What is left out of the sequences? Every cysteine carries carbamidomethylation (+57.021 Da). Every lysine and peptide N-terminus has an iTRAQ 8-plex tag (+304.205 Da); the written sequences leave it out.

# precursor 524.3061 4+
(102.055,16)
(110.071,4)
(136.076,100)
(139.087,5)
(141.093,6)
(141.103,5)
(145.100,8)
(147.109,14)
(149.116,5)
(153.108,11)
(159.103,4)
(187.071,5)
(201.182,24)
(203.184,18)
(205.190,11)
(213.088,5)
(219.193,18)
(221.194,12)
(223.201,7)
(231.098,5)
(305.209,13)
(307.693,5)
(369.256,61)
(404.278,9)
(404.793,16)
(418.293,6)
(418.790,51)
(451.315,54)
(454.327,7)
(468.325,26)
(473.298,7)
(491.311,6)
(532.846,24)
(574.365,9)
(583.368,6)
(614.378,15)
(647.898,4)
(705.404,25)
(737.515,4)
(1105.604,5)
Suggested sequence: KVVETEDAYK (almost certain, 99%)
Formula: C73[13C]21H156N21[15N]3O28
Calculated mass: 2093.2136 Da
Precursor error: -8.8 ppm
Intensity explained: 67%
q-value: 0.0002
Observed mass: 2093.195 Da
Fragment assignments: 102.055 Imm-E, 136.076 Imm-Y, 187.071 int(DA), 213.088 int(ET-H2O), 231.098 int(ET), 305.209 tag ion, 307.693 y2++, 369.256 b1++, 418.790 b2++, 451.315 y1, 468.325 b3++, 532.846 b4++, 574.365 b5-H2O++, 583.368 b5++, 614.378 y2, 647.898 b6++, 705.404 b7++, 737.515 b1

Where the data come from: The sample was sourced from Capra hircus. Recorded for this sample: strain: Anhui white goat; material: ovary; itraq mix: prepubertal and pubertal ovaries. Protein digestion was performed with trypsin. Tandem mass spectra were obtained on Q Exactive HF.